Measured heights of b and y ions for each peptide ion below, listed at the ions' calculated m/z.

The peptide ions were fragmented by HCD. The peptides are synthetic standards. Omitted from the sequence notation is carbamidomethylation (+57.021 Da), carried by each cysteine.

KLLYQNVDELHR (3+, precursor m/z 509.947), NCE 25
156.593 20 y2 2+
175.119 90 y1
213.135 30 y3 2+
242.186 50 b2
277.656 50 y4 2+
312.178 150 y2
323.700 60 b5 2+
335.169 110 y5 2+
355.270 130 b3
380.721 120 b6 2+
384.704 80 y6 2+
425.262 150 y3
430.255 30 b7 2+
441.725 50 y7 2+
487.769 20 b8 2+
505.754 70 y8 2+
518.334 130 b4
552.290 20 b9 2+
554.305 270 y4
587.286 190 y9 2+
643.828 310 y10 2+
646.392 160 b5
669.331 999 y5
677.362 20 b11 2+
700.370 230 y11 2+
760.435 370 b6
768.400 110 y6
859.504 40 b7
882.443 110 y7
974.531 40 b8
1010.501 30 y8
1103.573 30 b9
1173.565 10 y9
1216.657 10 b10

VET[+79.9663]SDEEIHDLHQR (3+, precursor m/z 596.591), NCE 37
175.119 350 y1
229.118 260 b2
303.178 190 y2
403.207 380 y6 2+
440.236 310 y3
459.749 210 y7 2+
524.270 80 y8 2+
553.320 569 y4
588.791 180 y9 2+
646.305 200 y10 2+
668.347 769 y5
689.821 230 y11 2+
805.406 999 y6
918.490 300 y7
1047.533 170 y8
1176.576 110 y9

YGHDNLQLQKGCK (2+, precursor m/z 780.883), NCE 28
147.113 50 y1
307.143 110 y2
358.151 270 b3
364.165 420 y3
473.178 260 b4
492.260 240 y4
544.798 20 y9 2+
587.221 100 b5
602.311 70 y10 2+
620.318 170 y5
627.815 30 b11 2+
670.841 999 y11 2+
699.351 290 y12 2+
700.305 200 b6
707.830 210 b12 2+
733.403 220 y6
828.363 170 b7
861.461 200 y7
941.448 190 b8
974.545 80 y8
1069.506 160 b9
1088.588 290 y9
1197.601 120 b10
1203.615 320 y10
1254.623 30 b11
1414.653 20 b12

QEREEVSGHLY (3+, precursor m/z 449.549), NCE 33
182.081 853 y1
288.642 104 y5 2+
295.165 270 y2
336.651 104 b5 2+
414.210 104 b3
432.224 437 y3
458.212 42 b8 2+
489.246 291 y4
526.741 62 b9 2+
543.252 62 b4
545.270 62 y9 2+
576.278 999 y5
583.283 104 b10 2+
609.791 104 y10 2+
672.295 458 b5
675.346 208 y6
771.363 83 b6
858.395 42 b7
915.417 250 b8

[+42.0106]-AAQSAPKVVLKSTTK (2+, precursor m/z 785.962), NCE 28
147.113 70 y1
185.092 310 b2
248.160 180 y2
313.151 350 b3
349.208 160 y3
400.183 310 b4
436.240 350 y4
471.220 60 b5
502.329 20 y9 2+
550.856 290 y10 2+
564.335 170 y5
586.374 160 y11 2+
611.861 30 b12 2+
629.890 200 y12 2+
662.385 30 b13 2+
677.419 190 y6
693.919 180 y13 2+
712.909 40 b14 2+
729.438 310 y14 2+
776.488 190 y7
795.436 140 b8
875.556 140 y8
894.504 110 b9
1003.651 50 y9
1007.588 70 b10
1100.704 999 y10
1135.683 110 b11
1171.741 170 y11
1222.715 40 b12
1258.773 260 y12
1323.763 30 b13
1386.832 20 y13
1424.811 10 b14

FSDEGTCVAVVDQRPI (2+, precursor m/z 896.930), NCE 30
229.155 130 y2
235.108 70 b2
350.135 120 b3
385.256 120 y3
479.177 80 b4
513.314 669 y4
536.199 40 b5
628.341 480 y5
629.335 90 y11 2+
637.246 60 b6
727.410 659 y6
797.277 50 b7
826.478 420 y7
897.515 999 y8
967.383 70 b9
996.584 350 y9
1066.451 40 b10
1156.614 350 y10
1257.662 150 y11
1314.683 250 y12
1443.726 40 y13
1558.753 30 y14

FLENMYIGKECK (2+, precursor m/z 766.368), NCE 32
147.113 285 y1
261.160 571 b2
307.143 428 y2
436.186 143 y3
621.302 999 y5
636.292 285 y10 2+
734.387 571 y6
897.450 714 y7
1028.490 285 y8
1142.533 428 y9
1271.576 428 y10

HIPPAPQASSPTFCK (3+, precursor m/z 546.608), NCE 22
147.113 80 y1
251.150 290 b2
307.143 30 y2
307.176 120 b6 2+
326.660 110 y5 2+
370.176 40 y6 2+
371.206 370 b7 2+
406.724 290 b8 2+
449.210 20 y8 2+
450.240 90 b9 2+
493.756 200 b10 2+
516.293 999 b5
555.260 20 y4
561.766 859 y10 2+
652.312 569 y5
694.337 200 y13 2+
739.344 230 y6
741.404 110 b7
812.441 30 b8
826.376 480 y7
897.413 390 y8
1025.472 80 y9

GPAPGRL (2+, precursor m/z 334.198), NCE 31
155.081 549 b2
221.642 110 y4 2+
226.119 90 b3
305.687 30 y6 2+
345.224 70 y3
442.277 999 y4
513.314 519 y5

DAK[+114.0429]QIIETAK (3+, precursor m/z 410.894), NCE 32
147.113 539 y1
187.071 260 b2
215.108 80 b3 2+
218.150 410 y2
279.138 50 b4 2+
281.166 90 y5 2+
319.198 649 y3
429.209 549 b3
448.240 899 y4
557.268 220 b4
561.324 999 y5
670.352 170 b5
674.408 330 y6
802.467 80 y7

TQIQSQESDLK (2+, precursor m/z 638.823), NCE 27
147.113 40 y1
230.114 999 b2
260.197 80 y2
343.198 170 b3
375.224 20 y3
462.256 60 y4
467.727 10 y8 2+
471.256 40 b4
524.269 50 y9 2+
558.288 10 b5
588.299 10 y10 2+
591.298 50 y5
719.357 40 y6
806.389 240 y7
934.448 230 y8
1047.532 400 y9